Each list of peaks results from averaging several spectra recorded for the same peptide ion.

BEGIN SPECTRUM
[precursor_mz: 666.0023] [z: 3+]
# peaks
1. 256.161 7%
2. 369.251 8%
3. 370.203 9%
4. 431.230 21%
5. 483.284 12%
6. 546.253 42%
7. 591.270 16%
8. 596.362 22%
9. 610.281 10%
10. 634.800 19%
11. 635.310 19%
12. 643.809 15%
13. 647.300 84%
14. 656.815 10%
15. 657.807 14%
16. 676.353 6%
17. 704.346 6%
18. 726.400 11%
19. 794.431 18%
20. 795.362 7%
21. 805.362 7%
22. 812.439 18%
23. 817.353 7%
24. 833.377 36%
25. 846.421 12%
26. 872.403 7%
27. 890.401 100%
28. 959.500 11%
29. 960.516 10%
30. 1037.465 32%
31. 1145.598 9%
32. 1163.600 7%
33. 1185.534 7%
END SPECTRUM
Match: LAAIGGISEFFGWTDQQR (99%)
Molecular formula: C91H134N24O27
Calculated monoisotopic mass: 1994.9850 Da
Share of listed intensity explained: 69%
Residues the ladder does not order: L1-A3, I4-G6, S8-E9, Q16-R18
Matched peaks: y7 890.401 | y5 647.300 | y4 546.253 | y6 833.377 | y8 1037.465 | b7 596.362 | y3 431.230 | b9 812.439 | b9-H2O 794.431 | b6 483.284 | b10 959.500 | b10 iso1 960.516 | b3 256.161 | y14-H2O++ 805.362 | b12 1163.600

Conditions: Organism of origin: Zea mays. Peptide fragmentation: CID.